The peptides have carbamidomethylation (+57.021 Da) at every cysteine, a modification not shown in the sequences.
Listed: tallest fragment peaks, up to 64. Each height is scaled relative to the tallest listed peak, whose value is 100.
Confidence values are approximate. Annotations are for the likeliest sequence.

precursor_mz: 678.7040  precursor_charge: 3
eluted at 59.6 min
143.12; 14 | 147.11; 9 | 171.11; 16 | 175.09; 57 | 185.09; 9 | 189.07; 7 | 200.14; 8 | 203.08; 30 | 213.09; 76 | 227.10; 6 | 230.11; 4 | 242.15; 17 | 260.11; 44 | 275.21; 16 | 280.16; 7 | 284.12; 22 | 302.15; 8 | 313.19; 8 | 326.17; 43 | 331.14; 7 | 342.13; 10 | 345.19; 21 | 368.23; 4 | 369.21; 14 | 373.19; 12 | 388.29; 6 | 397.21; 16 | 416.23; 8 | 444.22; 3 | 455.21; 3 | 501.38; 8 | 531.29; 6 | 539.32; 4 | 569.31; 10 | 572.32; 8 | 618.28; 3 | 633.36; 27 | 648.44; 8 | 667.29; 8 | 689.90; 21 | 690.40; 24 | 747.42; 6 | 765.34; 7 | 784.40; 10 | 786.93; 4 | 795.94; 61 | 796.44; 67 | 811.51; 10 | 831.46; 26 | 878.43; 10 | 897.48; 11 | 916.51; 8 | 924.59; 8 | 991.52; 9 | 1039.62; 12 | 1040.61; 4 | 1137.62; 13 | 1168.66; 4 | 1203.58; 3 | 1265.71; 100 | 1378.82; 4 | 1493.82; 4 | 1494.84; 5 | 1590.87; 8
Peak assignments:
  143.12 GL-CO internal
  147.11 y1
  171.11 GL internal
  175.09 a2
  185.09 PD-CO internal
  189.07 MG internal
  203.08 b2
  213.09 PD internal
  227.10 PE internal
  242.15 GLA internal
  260.11 b3
  275.21 y2
  284.12 APD internal
  302.15 MGL internal
  326.17 PDL internal
  342.13 PED internal
  345.19 a4
  373.19 b4
  388.29 y3
  397.21 LAPD internal
  416.23 a5
  444.22 b5
  455.21 DLPE internal
  501.38 y4
  618.28 PEDLY internal
  633.36 y10++
  648.44 y5
  667.29 PDLPED internal
  689.90 y11++
  690.40 y11++ isotope
  747.42 y12++
  765.34 PEDLYF internal
  786.93 y13-H2O++
  795.94 y13++
  796.44 y13++ isotope
  811.51 y6
  831.46 y14++
  916.51 y16++
  924.59 y7
  1039.62 y8
  1168.66 y9
  1265.71 y10
  1493.82 y12
  1590.87 y13
Rank 1: AMGLAPDLPEDLYFLIKK (high, 99%)
Molecular formula: C96H152N20O26S | Cleavages seen: 16 of 17 | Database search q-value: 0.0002 | Precursor neutral mass: 2033.090 Da

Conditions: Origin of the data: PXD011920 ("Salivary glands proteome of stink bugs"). Recorded for this sample: material: salivary glands (mature females); extract: soluble protein, trypsin digest. Protein digestion was performed with trypsin. The data come from Q Exactive Plus.